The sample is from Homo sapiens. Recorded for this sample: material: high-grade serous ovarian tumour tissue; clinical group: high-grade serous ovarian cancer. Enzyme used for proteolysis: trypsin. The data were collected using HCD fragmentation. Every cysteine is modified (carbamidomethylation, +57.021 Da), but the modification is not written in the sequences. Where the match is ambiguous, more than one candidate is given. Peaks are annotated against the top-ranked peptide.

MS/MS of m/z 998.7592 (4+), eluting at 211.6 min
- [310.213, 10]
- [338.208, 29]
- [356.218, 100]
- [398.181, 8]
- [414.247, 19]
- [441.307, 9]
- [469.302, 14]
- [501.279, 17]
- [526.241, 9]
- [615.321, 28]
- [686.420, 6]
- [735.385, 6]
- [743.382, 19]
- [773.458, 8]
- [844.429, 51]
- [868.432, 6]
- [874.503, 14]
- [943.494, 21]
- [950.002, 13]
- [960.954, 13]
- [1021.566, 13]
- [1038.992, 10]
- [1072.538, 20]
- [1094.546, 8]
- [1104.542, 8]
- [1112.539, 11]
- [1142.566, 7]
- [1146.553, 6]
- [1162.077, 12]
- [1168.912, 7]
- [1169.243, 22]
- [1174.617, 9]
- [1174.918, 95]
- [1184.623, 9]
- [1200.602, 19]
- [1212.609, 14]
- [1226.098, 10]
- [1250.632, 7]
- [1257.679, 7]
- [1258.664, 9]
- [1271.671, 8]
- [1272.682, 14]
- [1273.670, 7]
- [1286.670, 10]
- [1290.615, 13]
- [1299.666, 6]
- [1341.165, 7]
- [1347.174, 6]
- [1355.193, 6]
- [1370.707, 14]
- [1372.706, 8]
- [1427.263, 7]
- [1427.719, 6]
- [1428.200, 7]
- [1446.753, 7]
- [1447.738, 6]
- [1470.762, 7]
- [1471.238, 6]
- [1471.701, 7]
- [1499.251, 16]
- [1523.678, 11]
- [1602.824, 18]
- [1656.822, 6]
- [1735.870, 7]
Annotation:
414.247 → y4
501.279 → y5
615.321 → y6
743.382 → y7
844.429 → y8
943.494 → y9
1072.538 → y10
1200.602 → y11
1299.666 → y12
1446.753 → y13
1602.824 → y15
1094.546 → y20²⁺
1286.670 → y24²⁺
1355.193 → y25²⁺
1499.251 → y29²⁺
1104.542 → y31³⁺
1142.566 → y32³⁺
1174.918 → y33³⁺
1212.609 → y34³⁺
356.218 → b3
469.302 → b4
338.208 → b3-H2O
441.307 → a4
398.181 → internal-PNW
526.241 → internal-PNWQ
Assignment: ELLLPNWQGSGSHGLTIAQRDDGVFVQEVTQNSPAAR selected as M+1
Match confidence: probable, 85%
Mods: none | Chemical formula: C173H272N52O57 | Intensity explained: 61% | Cleavages seen: 19 of 36 | Species: Homo sapiens | Neutral mass: 3991.008 Da (M+1 peak) | Order taken from the database: E1-L3, W7-Q8, G9-S12, G14-I17, A18-D22, G23-V24, P34-R37